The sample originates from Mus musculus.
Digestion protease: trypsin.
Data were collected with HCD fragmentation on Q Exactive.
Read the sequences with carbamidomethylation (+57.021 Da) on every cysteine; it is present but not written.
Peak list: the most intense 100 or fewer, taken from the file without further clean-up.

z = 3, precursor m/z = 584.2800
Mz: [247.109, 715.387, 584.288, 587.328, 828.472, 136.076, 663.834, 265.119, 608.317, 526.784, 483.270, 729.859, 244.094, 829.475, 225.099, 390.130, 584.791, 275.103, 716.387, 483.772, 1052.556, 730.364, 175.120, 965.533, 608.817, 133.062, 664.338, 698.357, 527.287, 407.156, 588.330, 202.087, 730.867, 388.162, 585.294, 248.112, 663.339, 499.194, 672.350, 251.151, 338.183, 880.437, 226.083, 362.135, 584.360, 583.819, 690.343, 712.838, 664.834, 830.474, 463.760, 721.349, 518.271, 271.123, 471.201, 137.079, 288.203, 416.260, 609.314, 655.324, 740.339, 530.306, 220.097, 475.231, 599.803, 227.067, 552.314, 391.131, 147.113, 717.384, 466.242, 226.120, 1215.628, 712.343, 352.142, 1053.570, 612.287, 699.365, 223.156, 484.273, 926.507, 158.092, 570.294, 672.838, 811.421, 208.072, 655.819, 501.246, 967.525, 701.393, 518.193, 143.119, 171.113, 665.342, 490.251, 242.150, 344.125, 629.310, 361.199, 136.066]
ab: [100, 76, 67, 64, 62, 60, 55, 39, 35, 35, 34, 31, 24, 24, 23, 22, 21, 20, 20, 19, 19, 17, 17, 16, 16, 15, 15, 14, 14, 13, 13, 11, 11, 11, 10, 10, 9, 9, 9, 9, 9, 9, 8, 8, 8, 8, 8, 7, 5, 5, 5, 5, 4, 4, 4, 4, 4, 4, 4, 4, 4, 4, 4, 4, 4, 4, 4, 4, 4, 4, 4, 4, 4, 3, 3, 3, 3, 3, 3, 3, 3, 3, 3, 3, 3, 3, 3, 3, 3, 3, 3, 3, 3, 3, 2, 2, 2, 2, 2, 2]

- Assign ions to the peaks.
  175.120,y1 +R
288.203,y2 +L
416.260,y3 +Q
530.306,y4 +N
587.328,y5 +G
715.387,y6 +Q
828.472,y7 +L
965.533,y8 +H
483.270,y8^2
1052.556,y9 +S
526.784,y9^2
1215.628,y10 +Y
608.317,y10^2
672.350,y11^2 +Q
729.859,y12^2 +D
158.092,y1-NH3
698.357,y6-NH3
518.271,y9-NH3^2
599.803,y10-NH3^2
663.339,y11-H2O^2
663.834,y11-NH3^2
721.349,y12-NH3^2
275.103,b2-H2O
390.130,b3-H2O
518.193,b4-H2O
265.119,a2
223.156,internal HL-CO
225.099,internal SH
242.150,internal LQ
244.094,internal DQ
251.151,internal HL
338.183,internal SHL
388.162,internal YSH
407.156,internal YDQ
466.242,internal SHLQ
501.246,internal YSHL
136.076,imm Y
137.079,imm Y 13C
391.131,b3-H2O 13C
483.772,y8^2 13C
484.273,y8^2 13C2
527.287,y9^2 13C
588.330,y5 13C
608.817,y10^2 13C
609.314,y10^2 13C2
664.338,y11-NH3^2 13C
664.834,y11-NH3^2 13C2
699.365,y6-NH3 13C
716.387,y6 13C
717.384,y6 13C2
730.364,y12^2 13C
730.867,y12^2 13C2
829.475,y7 13C
830.474,y7 13C2

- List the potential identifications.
  EYDQYSHLQGNQLR
Probability correct: 99%

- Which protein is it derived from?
  T-cell surface glycoprotein CD3 gamma chain (Cd3g, P11942), residues 167 to 180.

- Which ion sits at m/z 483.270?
  The annotation at m/z 483.270 is y8^2, which stands for the last 8 residues (HLQGNQLR), charge 2+.